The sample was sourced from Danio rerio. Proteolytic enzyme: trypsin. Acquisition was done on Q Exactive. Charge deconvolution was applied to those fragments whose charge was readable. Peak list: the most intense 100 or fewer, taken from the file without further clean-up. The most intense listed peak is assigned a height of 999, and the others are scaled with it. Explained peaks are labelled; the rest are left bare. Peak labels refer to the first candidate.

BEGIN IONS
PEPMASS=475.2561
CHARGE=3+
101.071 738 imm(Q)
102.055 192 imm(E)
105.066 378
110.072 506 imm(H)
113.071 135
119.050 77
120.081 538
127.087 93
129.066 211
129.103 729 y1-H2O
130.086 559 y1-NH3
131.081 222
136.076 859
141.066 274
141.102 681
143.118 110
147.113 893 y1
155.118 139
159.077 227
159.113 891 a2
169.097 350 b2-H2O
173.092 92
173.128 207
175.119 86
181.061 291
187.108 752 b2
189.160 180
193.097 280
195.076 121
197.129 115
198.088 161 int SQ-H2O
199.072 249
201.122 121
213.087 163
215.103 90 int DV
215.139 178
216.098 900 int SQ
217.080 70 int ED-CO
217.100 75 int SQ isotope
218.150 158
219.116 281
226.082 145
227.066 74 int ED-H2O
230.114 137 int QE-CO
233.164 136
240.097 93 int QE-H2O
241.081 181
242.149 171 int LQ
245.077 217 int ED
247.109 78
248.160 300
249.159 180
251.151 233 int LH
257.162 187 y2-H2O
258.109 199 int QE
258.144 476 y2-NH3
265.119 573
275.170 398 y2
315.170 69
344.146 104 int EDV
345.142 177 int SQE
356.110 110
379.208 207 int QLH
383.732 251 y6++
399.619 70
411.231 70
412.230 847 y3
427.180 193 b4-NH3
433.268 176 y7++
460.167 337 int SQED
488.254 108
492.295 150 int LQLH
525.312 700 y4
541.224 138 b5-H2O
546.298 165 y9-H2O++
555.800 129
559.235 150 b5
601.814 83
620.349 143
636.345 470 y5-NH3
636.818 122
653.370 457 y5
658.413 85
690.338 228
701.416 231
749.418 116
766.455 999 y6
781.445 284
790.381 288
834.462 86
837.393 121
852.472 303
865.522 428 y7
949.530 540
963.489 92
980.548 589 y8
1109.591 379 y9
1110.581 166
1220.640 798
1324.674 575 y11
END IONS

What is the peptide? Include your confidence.
VSQEDVLQLHQK
How sure: almost certain

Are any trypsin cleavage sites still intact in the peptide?
Missed sites: 0.

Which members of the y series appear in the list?
y1, y2, y3, y4, y5, y6, y7, y8, y9 and y11.

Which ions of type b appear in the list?
b2 and b5.